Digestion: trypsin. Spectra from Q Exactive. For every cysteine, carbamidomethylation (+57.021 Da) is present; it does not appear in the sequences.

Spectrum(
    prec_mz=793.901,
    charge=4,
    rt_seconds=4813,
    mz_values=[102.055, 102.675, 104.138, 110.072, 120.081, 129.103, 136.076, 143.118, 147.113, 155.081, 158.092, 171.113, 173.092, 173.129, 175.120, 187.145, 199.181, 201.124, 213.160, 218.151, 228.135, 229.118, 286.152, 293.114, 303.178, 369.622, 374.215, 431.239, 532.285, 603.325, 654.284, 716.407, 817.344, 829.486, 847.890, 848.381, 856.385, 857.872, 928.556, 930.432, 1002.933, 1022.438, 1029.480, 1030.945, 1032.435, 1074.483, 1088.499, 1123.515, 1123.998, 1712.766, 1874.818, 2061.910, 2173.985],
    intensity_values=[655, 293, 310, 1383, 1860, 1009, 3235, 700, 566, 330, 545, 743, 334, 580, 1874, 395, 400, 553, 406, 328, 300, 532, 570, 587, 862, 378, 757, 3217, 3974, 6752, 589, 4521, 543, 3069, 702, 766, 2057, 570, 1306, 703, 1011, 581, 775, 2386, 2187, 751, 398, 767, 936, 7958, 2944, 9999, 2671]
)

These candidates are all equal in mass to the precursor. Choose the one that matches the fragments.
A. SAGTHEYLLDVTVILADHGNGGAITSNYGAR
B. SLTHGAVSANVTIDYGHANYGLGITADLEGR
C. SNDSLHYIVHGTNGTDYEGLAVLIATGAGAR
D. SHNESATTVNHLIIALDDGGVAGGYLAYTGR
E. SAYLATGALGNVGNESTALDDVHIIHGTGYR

Answer: C

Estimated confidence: firm, 99%
Peak identities:
m/z 102.055: imm(E)
m/z 110.072: imm(H)
m/z 136.076: imm(Y)
m/z 143.118: GL-CO internal
m/z 155.081: AT-H2O internal
m/z 158.092: y1-NH3
m/z 171.113: GL internal
m/z 173.092: AT internal
m/z 173.129: SL-CO internal
m/z 175.120: y1
m/z 201.124: SL internal
m/z 213.160: IV internal
m/z 286.152: y3-NH3
m/z 293.114: YE internal
m/z 303.178: y3
m/z 374.215: y4
m/z 431.239: y5
m/z 532.285: y6
m/z 603.325: y7
m/z 654.284: b6
m/z 716.407: y8
m/z 817.344: b7
m/z 829.486: y9
m/z 847.890: b16-NH3^2
m/z 856.385: b16^2
m/z 928.556: y10
m/z 930.432: b8
m/z 1022.438: b19-NH3^2
m/z 1029.480: b9
m/z 1030.945: b19^2
m/z 1874.818: b17
m/z 2173.985: b20